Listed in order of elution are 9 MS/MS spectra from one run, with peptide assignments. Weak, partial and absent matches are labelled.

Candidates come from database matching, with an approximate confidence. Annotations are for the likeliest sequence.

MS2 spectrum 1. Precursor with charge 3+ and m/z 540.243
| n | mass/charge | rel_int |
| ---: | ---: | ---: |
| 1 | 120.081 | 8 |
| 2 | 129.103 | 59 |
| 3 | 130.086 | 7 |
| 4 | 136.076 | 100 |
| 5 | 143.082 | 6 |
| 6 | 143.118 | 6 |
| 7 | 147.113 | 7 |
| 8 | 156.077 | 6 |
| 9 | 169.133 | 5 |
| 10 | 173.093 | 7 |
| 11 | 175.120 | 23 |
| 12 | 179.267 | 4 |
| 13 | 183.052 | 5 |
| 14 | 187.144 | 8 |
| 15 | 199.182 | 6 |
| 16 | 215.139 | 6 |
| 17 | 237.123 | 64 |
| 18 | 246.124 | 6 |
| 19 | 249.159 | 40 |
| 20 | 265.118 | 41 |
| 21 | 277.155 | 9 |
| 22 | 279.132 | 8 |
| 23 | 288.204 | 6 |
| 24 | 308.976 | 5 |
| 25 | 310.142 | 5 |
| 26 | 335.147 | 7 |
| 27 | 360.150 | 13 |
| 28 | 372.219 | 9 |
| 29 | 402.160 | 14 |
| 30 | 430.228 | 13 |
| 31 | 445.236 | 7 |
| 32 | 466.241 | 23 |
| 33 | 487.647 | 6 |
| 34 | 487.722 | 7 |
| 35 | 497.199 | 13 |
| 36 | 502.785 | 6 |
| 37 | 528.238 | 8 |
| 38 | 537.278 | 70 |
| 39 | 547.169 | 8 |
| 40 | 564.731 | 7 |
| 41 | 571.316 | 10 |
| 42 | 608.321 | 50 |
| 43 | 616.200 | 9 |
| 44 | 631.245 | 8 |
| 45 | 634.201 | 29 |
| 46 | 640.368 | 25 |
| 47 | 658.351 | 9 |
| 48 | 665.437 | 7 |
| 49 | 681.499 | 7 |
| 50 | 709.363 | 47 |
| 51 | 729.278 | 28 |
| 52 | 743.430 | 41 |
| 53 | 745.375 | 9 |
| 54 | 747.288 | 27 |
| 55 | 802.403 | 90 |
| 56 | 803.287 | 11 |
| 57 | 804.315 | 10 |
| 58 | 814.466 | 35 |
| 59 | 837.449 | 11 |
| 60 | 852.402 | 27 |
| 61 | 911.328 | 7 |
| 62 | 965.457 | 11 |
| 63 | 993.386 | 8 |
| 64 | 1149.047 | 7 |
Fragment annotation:
136.076  Y immonium
175.120  y1
466.241  y3
497.199  b8-H2O²⁺
537.278  y4
547.169  b4
608.321  y5
616.200  b5-H2O
634.201  b5
709.363  y6
729.278  b6-H2O
747.288  b6
993.386  b8-H2O
Ranked matches:
1) C[Pyro-carbamidomethyl]EHHSLYTAAQYR, medium

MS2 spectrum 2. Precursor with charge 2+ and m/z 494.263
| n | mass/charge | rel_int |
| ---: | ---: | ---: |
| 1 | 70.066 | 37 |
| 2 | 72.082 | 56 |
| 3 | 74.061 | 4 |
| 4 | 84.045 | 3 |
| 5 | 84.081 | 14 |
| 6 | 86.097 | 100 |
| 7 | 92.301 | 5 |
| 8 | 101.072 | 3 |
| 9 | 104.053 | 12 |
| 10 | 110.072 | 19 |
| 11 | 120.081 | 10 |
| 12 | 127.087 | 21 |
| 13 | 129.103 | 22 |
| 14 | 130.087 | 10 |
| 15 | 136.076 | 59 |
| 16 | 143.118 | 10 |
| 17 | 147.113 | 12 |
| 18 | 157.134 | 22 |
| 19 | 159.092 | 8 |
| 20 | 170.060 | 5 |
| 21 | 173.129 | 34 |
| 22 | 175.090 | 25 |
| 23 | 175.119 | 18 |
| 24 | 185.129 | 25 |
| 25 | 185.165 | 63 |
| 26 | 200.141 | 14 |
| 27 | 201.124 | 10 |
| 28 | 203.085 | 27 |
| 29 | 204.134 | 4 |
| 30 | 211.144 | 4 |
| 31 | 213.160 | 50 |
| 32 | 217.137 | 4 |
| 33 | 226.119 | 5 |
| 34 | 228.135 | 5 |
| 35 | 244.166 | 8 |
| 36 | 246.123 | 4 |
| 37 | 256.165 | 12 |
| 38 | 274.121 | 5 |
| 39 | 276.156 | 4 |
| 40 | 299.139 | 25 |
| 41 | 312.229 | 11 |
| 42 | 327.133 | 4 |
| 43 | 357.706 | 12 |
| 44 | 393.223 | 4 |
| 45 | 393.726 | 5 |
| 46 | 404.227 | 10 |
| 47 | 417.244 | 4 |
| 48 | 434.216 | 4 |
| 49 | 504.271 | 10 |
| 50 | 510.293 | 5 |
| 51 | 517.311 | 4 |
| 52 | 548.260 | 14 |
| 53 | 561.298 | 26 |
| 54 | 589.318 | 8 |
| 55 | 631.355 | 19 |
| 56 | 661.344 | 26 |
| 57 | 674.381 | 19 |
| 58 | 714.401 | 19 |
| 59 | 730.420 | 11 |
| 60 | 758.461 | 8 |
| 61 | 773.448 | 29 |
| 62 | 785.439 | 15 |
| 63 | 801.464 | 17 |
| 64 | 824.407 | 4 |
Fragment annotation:
70.066  P immonium
84.045  E-H2O immonium
84.081  K-NH3 immonium
86.097  L/I immonium
104.053  M immonium
129.103  y1-H2O
130.087  y1-NH3
147.113  y1
175.090  a2
203.085  b2
274.121  b3
276.156  y2
357.706  y6²⁺
393.223  y7²⁺
504.271  y4
714.401  y6
785.439  y7
Ranked matches:
1) AMAPILDEK, low

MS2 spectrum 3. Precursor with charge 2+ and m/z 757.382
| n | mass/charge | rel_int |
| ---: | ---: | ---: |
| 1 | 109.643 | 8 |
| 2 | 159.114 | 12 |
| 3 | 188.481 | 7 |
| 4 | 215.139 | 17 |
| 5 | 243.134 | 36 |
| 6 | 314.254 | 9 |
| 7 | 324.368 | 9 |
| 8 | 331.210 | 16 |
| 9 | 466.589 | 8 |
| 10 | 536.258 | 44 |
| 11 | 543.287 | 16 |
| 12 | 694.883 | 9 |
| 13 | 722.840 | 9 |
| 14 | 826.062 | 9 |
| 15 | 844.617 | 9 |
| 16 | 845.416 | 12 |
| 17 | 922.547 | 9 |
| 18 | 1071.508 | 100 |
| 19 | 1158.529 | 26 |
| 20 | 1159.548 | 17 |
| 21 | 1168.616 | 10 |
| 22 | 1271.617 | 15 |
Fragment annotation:
215.139  a2
243.134  b2
331.210  y3
536.258  y10²⁺
543.287  y5
845.416  y8
1071.508  y10
1158.529  y11
1271.617  y12
Ranked matches:
1) EILSPESQSPN[Deamidated]GVR, fairly high
Monoisotopic mass: 1512.7420 Da
From protein: Ribosomal RNA processing protein 1 homolog B (Rrp1b, Q91YK2)
Order taken from the database: E1-I2, P5-E6, S7-S9, P10-N11, G12-R14

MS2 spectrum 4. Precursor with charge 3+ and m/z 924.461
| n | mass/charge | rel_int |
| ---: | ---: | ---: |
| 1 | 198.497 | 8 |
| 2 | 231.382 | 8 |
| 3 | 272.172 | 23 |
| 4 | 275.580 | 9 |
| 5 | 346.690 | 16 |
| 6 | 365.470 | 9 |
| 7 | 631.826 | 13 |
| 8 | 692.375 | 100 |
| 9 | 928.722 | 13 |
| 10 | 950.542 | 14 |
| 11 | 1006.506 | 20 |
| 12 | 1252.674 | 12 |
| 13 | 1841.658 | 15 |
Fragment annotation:
272.172  y2
346.690  y6²⁺
692.375  y6
950.542  b9
Ranked matches:
1) GPRPQTSLLTLDDQGGQ[Deamidated]GQEPPPEPR, very low
2) GPRPQTSLLTLDDQ[Deamidated]GGQGQEPPPEPR, very low
3) GPRPQTSLLTLDDQGGQGQEPPPEPR as its M+1 isotope, very low
The extra dalton could be deamidation or an isotope peak.

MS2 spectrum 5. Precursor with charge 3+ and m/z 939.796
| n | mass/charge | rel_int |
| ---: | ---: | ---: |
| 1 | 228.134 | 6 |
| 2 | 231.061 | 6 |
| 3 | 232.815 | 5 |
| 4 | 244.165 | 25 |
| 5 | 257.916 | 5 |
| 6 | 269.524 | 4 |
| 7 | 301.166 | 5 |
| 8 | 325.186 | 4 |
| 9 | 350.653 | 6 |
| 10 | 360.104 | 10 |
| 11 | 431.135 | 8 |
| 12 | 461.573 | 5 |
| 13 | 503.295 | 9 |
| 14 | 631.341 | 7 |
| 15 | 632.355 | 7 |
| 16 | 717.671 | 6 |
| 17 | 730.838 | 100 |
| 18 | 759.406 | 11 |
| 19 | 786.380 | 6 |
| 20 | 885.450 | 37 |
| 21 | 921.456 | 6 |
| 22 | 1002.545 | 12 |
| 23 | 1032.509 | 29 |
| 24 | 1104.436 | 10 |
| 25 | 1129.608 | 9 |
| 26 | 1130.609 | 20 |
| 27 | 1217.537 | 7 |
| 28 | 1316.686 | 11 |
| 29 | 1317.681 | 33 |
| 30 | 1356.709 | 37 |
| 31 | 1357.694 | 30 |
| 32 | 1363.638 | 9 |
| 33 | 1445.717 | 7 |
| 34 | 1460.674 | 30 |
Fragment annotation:
228.134  internal VQ
244.165  y2
325.186  internal PVQ
730.838  y13²⁺
786.380  b7
885.450  b8
1032.509  b9
1356.709  b12
1363.638  y12
1460.674  y13
Ranked matches:
1) IYATEAHVFPVQPPFAEASDEC[Carbamidomethyl]LPK as its M+1 isotope, fairly high
Monoisotopic mass: 2815.3527 Da
From protein: Nucleoporin NDC1 (Ndc1, Q8VCB1)
Order taken from the database: I1-H7, P10-Q12, P14-L23, P24-K25

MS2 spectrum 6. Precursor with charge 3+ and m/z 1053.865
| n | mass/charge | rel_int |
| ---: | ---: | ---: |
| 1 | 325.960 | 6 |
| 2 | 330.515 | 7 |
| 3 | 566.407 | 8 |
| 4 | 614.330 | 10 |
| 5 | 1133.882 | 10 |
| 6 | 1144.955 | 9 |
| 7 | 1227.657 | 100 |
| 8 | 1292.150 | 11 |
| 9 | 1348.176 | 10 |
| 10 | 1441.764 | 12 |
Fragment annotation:
614.330  y11²⁺
1227.657  y11
Ranked matches:
1) FANHSVNPNC[Carbamidomethyl]YAKVVMVNGDHRIGIFAK as its M+1 isotope, very low
2) FAN[Deamidated]HSVNPNC[Carbamidomethyl]YAKVVMVNGDHRIGIFAK, very low
3) FANHSVNPN[Deamidated]C[Carbamidomethyl]YAKVVMVNGDHRIGIFAK, very low
4) FANHSVNPNC[Carbamidomethyl]YAKVVMVN[Deamidated]GDHRIGIFAK, very low
The extra dalton could be deamidation or an isotope peak.

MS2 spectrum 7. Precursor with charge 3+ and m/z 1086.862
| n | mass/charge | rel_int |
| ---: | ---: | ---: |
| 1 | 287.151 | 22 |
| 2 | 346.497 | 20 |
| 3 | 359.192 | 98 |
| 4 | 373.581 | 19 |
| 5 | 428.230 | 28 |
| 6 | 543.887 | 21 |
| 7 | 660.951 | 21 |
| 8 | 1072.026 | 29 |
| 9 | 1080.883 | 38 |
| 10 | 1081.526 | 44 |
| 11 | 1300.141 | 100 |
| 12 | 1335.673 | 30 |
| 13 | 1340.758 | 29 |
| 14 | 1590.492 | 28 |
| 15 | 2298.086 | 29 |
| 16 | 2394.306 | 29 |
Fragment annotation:
287.151  a2
359.192  y3
428.230  b3
1300.141  y24²⁺
1335.673  y25²⁺
Ranked matches:
1) QWLC[Carbamidomethyl]APLC[Carbamidomethyl]SPSAISDRLDAVEDLMAVPDK as its M+1 isotope, low

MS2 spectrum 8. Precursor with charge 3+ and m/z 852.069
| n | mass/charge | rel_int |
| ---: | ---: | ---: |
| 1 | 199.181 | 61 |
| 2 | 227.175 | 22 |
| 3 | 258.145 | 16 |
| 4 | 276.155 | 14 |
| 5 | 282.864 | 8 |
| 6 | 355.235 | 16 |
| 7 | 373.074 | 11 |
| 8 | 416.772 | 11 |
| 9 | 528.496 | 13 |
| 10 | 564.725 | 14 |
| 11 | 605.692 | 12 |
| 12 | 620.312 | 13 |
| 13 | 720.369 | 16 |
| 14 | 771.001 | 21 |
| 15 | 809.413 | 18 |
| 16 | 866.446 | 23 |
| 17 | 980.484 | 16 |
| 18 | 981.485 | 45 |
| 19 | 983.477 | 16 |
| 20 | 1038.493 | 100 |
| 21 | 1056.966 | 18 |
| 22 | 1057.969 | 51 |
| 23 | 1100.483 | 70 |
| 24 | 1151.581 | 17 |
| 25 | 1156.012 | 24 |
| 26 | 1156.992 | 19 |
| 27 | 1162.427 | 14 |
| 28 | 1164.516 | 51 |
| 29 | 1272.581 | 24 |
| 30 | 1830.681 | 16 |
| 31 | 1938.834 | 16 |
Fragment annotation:
199.181  a2
227.175  b2
258.145  y2-H2O
276.155  y2
355.235  b3
620.312  y5
866.446  y7
981.485  y8
1038.493  y9
1056.966  y19²⁺
1100.483  y20²⁺
1151.581  y10
1156.012  y21-NH3²⁺
1164.516  y21²⁺
1272.581  b12
Ranked matches:
1) ILQSSSEVGYDAMLGDFVNMVEK and a sodium ion in place of a proton (+21.982 Da), position not fixed by the fragments, fairly high
From protein: 60 kDa heat shock protein, mitochondrial (Hspd1, P63038)

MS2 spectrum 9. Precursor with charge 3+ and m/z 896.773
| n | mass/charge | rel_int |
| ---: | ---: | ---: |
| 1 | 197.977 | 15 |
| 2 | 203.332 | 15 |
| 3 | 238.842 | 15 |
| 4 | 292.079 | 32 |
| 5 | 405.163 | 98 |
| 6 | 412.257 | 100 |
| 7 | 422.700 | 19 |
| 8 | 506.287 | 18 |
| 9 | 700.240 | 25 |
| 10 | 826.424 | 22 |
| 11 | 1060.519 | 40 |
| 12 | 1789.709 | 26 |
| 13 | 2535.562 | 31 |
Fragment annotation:
292.079  b2
405.163  b3
412.257  y4
826.424  y8
Ranked matches:
1) C[Carbamidomethyl]MLLPWAPADMLDLSFSTPEPPAK as its M+1 isotope, low

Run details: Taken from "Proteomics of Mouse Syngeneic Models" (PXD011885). The specimen is from Mus musculus. Ten commonly used mouse syngeneic tumor models were characterised by proteomics, alongside genomics and transcriptomics, to compare them with human tumors for immuno-oncology model selection. Cells grown in vitro and tumors grown in immunocompetent strain-matched mice were split into membrane-enriched and soluble fractions. These runs are membrane fractions, one per model. Sample details: strain: MC38; tumor type: colorectal cancer; extract: membrane-enriched fraction. Enzymatic digestion was performed using trypsin. Acquired on Q Exactive with HCD.